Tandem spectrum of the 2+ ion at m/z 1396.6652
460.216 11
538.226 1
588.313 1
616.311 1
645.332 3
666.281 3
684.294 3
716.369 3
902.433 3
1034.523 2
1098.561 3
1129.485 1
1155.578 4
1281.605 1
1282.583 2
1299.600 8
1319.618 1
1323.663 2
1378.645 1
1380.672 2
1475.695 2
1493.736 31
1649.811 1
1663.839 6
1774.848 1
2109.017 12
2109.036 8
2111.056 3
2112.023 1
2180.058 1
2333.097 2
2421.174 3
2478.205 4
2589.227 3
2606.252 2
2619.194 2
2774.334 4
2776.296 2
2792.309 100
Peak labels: [(460.216, "y4"), (588.313, "y5 +K"), (645.332, "y6 +G"), (716.369, "y7 +A"), (902.433, "y9 +GE"), (1098.561, "y11 +PV"), (1155.578, "y12 +G"), (1323.663, "y14 +PA"), (1380.672, "y15 +G"), (1493.736, "y16 +P(ox)"), (1663.839, "y18 +GL"), (2109.036, "y22"), (2180.058, "y23 +A"), (2421.174, "y26 +PSG"), (2478.205, "y27 +G"), (2606.252, "y28 +Q"), (684.294, "b8"), (1129.485, "b12"), (1299.600, "b14 +GL"), (2333.097, "b26"), (1774.848, "y19-NH3"), (2589.227, "y28-NH3"), (538.226, "b6-H2O"), (666.281, "b8-H2O"), (1282.583, "b14-NH3"), (2792.309, "parent"), (616.311, "int P(ox)GFQGL")]
Proposed sequence: GEQGPSGAP(ox)GFQGLP(ox)GPAGPVGEAGKP(ox)GDR, 0.70; another sequence or form, 0.30
Observed mass: 2791.316 Da

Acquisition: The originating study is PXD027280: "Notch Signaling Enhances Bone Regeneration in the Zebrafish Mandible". The sample comes from Danio rerio. Experimental condition: material: regenerating mandible tissue. Proteins were digested with trypsin. Recorded on Q Exactive HF. Processing: isotope clusters collapsed and converted to charge 1; other peaks left as measured.